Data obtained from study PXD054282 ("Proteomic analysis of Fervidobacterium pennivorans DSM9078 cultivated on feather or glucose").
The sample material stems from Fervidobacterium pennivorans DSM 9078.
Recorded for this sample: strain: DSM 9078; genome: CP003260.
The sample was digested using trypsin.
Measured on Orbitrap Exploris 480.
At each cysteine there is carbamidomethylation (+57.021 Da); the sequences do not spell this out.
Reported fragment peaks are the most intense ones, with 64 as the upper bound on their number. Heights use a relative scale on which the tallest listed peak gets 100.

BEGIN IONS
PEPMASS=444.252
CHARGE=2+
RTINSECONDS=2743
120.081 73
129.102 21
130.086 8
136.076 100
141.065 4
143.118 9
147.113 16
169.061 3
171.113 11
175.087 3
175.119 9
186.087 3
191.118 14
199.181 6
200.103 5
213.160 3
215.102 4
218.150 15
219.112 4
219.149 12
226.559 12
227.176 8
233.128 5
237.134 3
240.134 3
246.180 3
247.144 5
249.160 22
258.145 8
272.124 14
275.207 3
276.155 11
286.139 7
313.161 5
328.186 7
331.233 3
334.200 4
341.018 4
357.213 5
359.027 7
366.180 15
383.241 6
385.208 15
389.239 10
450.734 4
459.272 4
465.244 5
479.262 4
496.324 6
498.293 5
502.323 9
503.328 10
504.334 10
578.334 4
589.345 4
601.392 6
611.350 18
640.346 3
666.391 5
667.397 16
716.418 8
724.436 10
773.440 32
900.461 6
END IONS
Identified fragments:
y1+ 147.11
y2+ 246.18
y3+ 383.24
y4+ 496.32
y5+ 611.35
y6+ 724.44
y1-H2O+ 129.10
y1-NH3+ 130.09
a2+ 249.16
internal DLH 366.18
internal DLHV 465.24
internal LDLH 479.26
Y immonium 136.08
Likeliest peptide: YLDLHVK
Estimated confidence: 95%
Chemical formula: C42H66N10O11
Calculated mass: 886.4913 Da
Explained intensity: 35%
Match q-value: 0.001
Protein: GTPase Era (era, H9UA40)
Residues: 269-275
Precursor neutral mass: 886.489 Da
Specificity: one end was not made by the enzyme
Order taken from the database: none